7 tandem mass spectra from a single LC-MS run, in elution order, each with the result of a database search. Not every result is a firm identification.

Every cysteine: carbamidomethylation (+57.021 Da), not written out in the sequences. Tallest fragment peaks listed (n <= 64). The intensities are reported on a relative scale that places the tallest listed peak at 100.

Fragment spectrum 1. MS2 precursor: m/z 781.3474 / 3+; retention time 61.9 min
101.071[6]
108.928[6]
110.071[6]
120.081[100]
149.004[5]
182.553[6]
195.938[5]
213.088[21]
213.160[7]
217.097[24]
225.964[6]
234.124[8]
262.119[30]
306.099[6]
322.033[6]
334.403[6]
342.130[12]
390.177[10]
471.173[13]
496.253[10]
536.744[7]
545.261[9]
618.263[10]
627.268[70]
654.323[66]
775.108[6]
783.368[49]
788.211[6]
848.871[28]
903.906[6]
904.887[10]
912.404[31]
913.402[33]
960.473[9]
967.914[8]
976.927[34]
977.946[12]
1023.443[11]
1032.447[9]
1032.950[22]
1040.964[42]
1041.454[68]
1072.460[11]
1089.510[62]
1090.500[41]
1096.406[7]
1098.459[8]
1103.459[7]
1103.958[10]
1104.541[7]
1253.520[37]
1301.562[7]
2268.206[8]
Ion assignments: 101.071 = immonium Q, 120.081 = immonium F, 213.088 = int PD, 234.124 = a2, 262.119 = b2, 342.130 = int EPD, 390.177 = b3, 471.173 = int EPDE, 496.253 = y4, 536.744 = b9-NH3++, 545.261 = b9++, 618.263 = y11-H2O++, 627.268 = y11++, 654.323 = y6, 783.368 = y7, 848.871 = y15++, 903.906 = y16-H2O++, 912.404 = y8, 913.402 = y8 iso1, 960.473 = b8, 967.914 = y17-H2O++, 976.927 = y17++, 1023.443 = y9-H2O, 1032.447 = y18-NH3++, 1040.964 = y18++, 1041.454 = y9, 1072.460 = b9-NH3, 1089.510 = b9, 1253.520 = y11, 1301.562 = b11
Ranked matches:
#1 FNQQQRTGEPDEEEGTFRSS, 0.99
Elemental formula: C96H144N30O39 | From protein: Phospholemman (FXYD1, O00168)

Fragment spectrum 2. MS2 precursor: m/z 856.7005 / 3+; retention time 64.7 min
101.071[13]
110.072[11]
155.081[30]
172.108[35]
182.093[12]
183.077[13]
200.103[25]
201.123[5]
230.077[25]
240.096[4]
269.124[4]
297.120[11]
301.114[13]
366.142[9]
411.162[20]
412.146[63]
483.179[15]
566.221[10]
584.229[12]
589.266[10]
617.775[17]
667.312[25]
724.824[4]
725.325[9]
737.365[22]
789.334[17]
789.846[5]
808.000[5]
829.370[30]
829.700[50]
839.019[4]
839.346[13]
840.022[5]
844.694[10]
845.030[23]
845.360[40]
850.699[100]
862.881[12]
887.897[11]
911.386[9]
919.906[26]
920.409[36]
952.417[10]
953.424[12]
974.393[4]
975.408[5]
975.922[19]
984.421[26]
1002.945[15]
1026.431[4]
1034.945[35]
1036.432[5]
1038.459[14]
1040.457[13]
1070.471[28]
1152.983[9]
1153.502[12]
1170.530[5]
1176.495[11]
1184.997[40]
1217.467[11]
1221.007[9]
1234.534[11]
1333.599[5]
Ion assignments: 101.071 = a1, 110.072 = immonium H, 172.108 = a2, 182.093 = b2-H2O, 183.077 = b2-NH3, 200.103 = b2, 230.077 = int GGD, 240.096 = b3-NH3, 297.120 = b4-NH3, 301.114 = int AGGD, 411.162 = b5-H2O, 412.146 = b5-NH3, 483.179 = b6-NH3, 584.229 = b7-NH3, 589.266 = y10++, 617.775 = y11++, 667.312 = y12++, 724.824 = y13++, 737.365 = y6, 789.334 = y14++, 850.699 = precursor-H2O+++, 862.881 = y15++, 887.897 = y16-CH4SO++, 911.386 = y16-NH3++, 919.906 = y16++, 920.409 = y16++ iso1, 952.417 = y17-CH4SO++, 953.424 = y8, 974.393 = b10-NH3, 975.408 = y17-H2O++, 975.922 = y17-NH3++, 984.421 = y17++, 1002.945 = y18-CH4SO++, 1026.431 = y18-NH3++, 1034.945 = y18++, 1038.459 = y19-CH4SO++, 1040.457 = y9, 1070.471 = y19++, 1176.495 = y22-NH3++, 1184.997 = y22++, 1217.467 = b12-H2O, 1234.534 = y11, 1333.599 = y12
Ranked matches:
#1 QAGGDATENFEDVGHSTDAREM(+15.99)SK, 0.99
Elemental formula: C102H158N32O44S | From protein: Cytochrome b5 (CYB5A, P00167)

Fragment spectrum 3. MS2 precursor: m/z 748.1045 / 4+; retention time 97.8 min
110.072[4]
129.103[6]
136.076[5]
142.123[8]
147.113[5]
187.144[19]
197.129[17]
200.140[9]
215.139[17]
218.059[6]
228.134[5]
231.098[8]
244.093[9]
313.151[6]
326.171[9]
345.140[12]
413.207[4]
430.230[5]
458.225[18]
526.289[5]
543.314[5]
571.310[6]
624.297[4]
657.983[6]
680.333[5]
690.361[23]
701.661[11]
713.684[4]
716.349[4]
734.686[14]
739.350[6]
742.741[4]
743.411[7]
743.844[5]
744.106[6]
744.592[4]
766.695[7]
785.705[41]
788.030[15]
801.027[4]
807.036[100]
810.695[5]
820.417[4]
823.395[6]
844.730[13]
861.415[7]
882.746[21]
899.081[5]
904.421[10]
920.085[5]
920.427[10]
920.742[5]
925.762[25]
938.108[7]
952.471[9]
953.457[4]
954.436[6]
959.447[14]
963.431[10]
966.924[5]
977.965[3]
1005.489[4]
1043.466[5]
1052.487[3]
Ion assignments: 136.076 = immonium Y, 187.144 = a2, 197.129 = b2-H2O, 200.140 = int NI-CO, 215.139 = b2, 218.059 = int GC, 228.134 = int NI, 231.098 = int TE, 244.093 = int EN, 326.171 = b3-H2O, 345.140 = int TEN, 430.230 = a4, 458.225 = b4, 543.314 = a5, 571.310 = b5, 624.297 = y16+++, 657.983 = y17+++, 690.361 = y11++, 701.661 = y18+++, 734.686 = y19+++, 743.844 = precursor-NH3++++, 788.030 = y20+++, 807.036 = y21+++, 844.730 = y22+++, 882.746 = y23+++, 925.762 = y24+++, 959.447 = y25+++, 977.965 = y17-NH3++
Ranked matches:
#1 ITENIGCVMTGM(+15.99)TADSRSQVQRARYE, 0.50
#2 ITENIGCVM(+15.99)TGMTADSRSQVQRARYE, 0.40
From protein: Proteasome subunit alpha type-6 (PSMA6, P60900)

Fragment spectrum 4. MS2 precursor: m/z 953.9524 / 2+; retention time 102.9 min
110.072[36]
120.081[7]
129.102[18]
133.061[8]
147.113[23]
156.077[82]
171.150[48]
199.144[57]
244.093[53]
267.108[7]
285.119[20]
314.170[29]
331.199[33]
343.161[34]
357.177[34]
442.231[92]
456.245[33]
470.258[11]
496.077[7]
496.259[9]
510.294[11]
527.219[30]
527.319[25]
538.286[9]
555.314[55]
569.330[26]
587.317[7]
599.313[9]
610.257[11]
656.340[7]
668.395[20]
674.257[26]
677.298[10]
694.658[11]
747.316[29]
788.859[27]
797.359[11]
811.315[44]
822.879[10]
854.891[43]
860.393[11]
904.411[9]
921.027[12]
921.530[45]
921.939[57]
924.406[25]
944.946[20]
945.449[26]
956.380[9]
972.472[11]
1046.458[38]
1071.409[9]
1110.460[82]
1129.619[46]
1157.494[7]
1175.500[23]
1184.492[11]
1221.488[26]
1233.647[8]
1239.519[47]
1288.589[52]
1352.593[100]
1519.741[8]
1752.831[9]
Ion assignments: 110.072 = immonium H, 156.077 = y1, 171.150 = a2, 199.144 = b2, 244.093 = int DQ, 267.108 = y2-H2O, 285.119 = y2, 314.170 = b3, 343.161 = int VDQ, 357.177 = int DQI, 442.231 = b4, 456.245 = int VDQI, 470.258 = int DQIL, 527.219 = y5, 527.319 = a5, 538.286 = b5-NH3, 555.314 = b5, 610.257 = y6-CH4SO, 668.395 = b6, 674.257 = y6, 747.316 = y7-CH4SO, 788.859 = y14-NH3++, 797.359 = y14++, 811.315 = y7, 822.879 = y15-CH4SO++, 854.891 = y15++, 904.411 = y16++, 924.406 = y8, 944.946 = precursor-H2O++, 945.449 = precursor-NH3++, 1046.458 = y10-CH4SO, 1110.460 = y10, 1175.500 = y11-CH4SO, 1221.488 = y11-H2O, 1233.647 = b11, 1239.519 = y11, 1288.589 = y12-CH4SO, 1352.593 = y12
Ranked matches:
#1 VVDQILEGEIHM(+15.99)GGQEH, 0.99
Elemental formula: C80H127N23O29S | From protein: Aldehyde oxidase (AOX1, Q06278)

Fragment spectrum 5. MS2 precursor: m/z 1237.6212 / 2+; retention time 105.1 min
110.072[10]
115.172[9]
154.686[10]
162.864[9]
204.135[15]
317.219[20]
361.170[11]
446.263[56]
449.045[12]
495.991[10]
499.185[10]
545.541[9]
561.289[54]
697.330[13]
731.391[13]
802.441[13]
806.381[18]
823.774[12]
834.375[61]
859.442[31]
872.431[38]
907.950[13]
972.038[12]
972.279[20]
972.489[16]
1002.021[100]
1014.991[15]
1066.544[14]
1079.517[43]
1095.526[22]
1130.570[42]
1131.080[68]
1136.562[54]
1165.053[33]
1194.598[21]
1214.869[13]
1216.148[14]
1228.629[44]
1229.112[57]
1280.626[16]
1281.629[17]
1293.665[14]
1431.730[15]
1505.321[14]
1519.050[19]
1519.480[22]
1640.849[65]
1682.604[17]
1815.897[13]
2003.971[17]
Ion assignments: 110.072 = immonium H, 204.135 = y2, 317.219 = y3, 446.263 = y4, 561.289 = y5, 731.391 = y7, 802.441 = y8, 806.381 = a7, 834.375 = b7, 859.442 = y9, 872.431 = b16++, 907.950 = b17++, 1002.021 = y19++, 1014.991 = b19++, 1079.517 = b20++, 1130.570 = y21++, 1131.080 = y21++ iso1, 1194.598 = y12, 1228.629 = precursor-H2O++, 1229.112 = precursor-NH3++, 1280.626 = b11, 1281.629 = b11 iso1, 1293.665 = y13, 1640.849 = y16
Ranked matches:
#1 VDEQPQHPLHVTYAGAAVDELGK, 0.99
Elemental formula: C109H168N30O36 | From protein: Phosphatidylethanolamine-binding protein 1 (PEBP1, P30086)

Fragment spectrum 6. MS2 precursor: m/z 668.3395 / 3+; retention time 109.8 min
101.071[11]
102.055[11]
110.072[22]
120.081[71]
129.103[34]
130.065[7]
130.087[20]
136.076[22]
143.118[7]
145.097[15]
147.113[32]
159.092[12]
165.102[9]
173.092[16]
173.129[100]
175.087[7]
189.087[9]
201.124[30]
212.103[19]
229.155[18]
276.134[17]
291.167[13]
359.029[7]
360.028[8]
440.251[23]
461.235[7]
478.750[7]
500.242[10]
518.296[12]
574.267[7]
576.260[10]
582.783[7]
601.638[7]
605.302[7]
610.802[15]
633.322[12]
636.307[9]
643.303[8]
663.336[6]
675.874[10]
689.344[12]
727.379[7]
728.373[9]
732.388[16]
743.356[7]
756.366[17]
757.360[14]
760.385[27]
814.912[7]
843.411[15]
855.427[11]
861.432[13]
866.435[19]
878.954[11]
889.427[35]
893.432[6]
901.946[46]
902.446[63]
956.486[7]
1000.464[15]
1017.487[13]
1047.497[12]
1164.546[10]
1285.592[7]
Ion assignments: 101.071 = immonium Q, 102.055 = immonium E, 110.072 = immonium H, 129.103 = y1-H2O, 130.087 = y1-NH3, 136.076 = immonium Y, 147.113 = y1, 159.092 = immonium W, 173.129 = a2, 201.124 = b2, 291.167 = y3, 478.750 = b8++, 518.296 = y5, 633.322 = y6, 636.307 = b10++, 727.379 = y12++, 732.388 = y7, 743.356 = b12++, 843.411 = b7, 861.432 = y8, 866.435 = y14++, 893.432 = y15-NH3++, 901.946 = y15++, 902.446 = y15++ iso1, 956.486 = b8, 1047.497 = y9
Ranked matches:
#1 SIAYDRHLWEVDVQGSK, 0.99
Elemental formula: C89H135N25O28 | From protein: Argininosuccinate lyase (ASL, P04424)

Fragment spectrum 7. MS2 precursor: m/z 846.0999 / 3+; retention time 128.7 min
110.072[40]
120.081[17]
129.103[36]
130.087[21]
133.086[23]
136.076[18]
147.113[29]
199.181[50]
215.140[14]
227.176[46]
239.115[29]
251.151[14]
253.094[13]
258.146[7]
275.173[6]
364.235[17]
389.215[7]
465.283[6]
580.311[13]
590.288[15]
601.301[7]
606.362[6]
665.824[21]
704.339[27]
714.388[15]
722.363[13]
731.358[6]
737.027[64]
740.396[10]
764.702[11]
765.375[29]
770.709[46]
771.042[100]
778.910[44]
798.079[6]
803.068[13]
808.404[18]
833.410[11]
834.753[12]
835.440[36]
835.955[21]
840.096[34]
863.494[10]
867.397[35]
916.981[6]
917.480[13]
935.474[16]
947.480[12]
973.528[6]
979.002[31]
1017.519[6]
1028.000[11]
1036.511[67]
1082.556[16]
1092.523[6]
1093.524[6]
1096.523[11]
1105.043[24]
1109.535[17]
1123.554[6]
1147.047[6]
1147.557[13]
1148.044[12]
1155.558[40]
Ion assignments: 110.072 = immonium H, 129.103 = y1-H2O, 130.087 = y1-NH3, 136.076 = immonium Y, 147.113 = y1, 199.181 = a2, 215.140 = int LT, 227.176 = b2, 239.115 = int TH, 253.094 = int HD, 258.146 = y2-NH3, 275.173 = y2, 389.215 = y3, 465.283 = b4, 580.311 = b5, 590.288 = y5, 704.339 = y6, 714.388 = b12++, 737.027 = y18+++, 770.709 = y19+++, 771.042 = y19+++ iso1, 778.910 = b13++, 808.404 = y20+++, 835.440 = b14++, 840.096 = precursor-H2O+++, 867.397 = y7, 916.981 = b15++, 935.474 = y15++, 979.002 = y16++, 1017.519 = b17++, 1028.000 = y17-NH3++, 1036.511 = y17++, 1096.523 = y18-NH3++, 1105.043 = y18++, 1109.535 = y9, 1147.047 = y19-NH3++, 1147.557 = y19-NH3++ iso1, 1155.558 = y19++
Ranked matches:
#1 ILTHDSSIRYLQEIYNSNNQK, 0.99
Elemental formula: C110H174N32O37 | From protein: Fibrinogen gamma chain (FGG, P02679)

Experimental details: The sample was obtained from Homo sapiens. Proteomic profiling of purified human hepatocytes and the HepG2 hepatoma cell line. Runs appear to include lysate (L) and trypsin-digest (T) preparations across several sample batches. The spectra were recorded with HCD fragmentation.